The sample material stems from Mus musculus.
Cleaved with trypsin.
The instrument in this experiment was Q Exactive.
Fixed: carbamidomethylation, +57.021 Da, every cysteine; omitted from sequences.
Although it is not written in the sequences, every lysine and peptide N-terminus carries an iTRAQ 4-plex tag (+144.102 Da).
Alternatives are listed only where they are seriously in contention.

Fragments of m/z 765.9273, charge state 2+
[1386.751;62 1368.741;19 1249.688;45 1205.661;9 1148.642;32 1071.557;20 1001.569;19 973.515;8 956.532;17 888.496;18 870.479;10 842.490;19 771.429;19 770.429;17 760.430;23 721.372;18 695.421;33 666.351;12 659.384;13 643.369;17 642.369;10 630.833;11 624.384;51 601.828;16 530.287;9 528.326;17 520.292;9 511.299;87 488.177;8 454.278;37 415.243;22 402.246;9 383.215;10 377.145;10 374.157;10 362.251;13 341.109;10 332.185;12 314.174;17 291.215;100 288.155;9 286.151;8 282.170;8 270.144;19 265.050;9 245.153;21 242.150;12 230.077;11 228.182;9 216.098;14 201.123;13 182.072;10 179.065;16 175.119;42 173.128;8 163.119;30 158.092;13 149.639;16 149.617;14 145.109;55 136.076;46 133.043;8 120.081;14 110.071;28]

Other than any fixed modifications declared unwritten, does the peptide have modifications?
The answer is no.

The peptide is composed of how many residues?
Its length is 13 residues.

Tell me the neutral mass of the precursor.
Result 1529.840 Da; calc: (m/z − 1.00728) × 2.

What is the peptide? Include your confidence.
HTFLQTGLSVAGR - 0.99

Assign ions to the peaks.
H immonium 110.07, F immonium 120.08, intact tag 145.11, y1-NH3 158.09, y1 175.12, b1 282.17, y3-NH3 286.15, b2 383.22, y4 402.25, b3 530.29, b4 643.37, y7 659.38, y8 760.43, b5 771.43, y9-H2O 870.48, y9 888.50, y10 1001.57, y11 1148.64, y12 1249.69

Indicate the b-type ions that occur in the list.
b1, b2, b3, b4 and b5.

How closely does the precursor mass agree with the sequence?
The deviation from the calculated m/z of 765.9291 is -2.3 ppm.